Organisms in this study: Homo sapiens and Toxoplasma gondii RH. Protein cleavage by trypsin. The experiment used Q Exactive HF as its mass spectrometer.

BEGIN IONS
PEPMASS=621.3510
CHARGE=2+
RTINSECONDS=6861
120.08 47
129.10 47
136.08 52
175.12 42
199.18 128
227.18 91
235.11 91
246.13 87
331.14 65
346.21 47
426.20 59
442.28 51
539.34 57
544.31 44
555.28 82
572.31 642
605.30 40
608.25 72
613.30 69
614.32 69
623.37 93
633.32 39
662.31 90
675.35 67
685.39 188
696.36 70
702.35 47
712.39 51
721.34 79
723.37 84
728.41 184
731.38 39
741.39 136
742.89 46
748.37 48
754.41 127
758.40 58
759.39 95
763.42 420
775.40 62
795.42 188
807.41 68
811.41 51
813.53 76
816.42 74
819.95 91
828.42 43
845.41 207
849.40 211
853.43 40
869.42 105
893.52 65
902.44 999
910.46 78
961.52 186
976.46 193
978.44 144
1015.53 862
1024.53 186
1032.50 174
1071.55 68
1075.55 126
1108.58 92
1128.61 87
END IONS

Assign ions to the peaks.
y3 +AQK (346.21), y5 +PE (572.31), y6 +L (685.39), y8 +GC(cam) (902.44), y9 +L (1015.53), y10 +L (1128.61), b2 +LL (227.18), y1-H2O (129.10), y5-NH3 (555.28), a2 (199.18), int. LGC(cam) (331.14), int. PEAQ (426.20)

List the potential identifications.
1) LLLGC(cam)LPEAQK (prob. 0.99)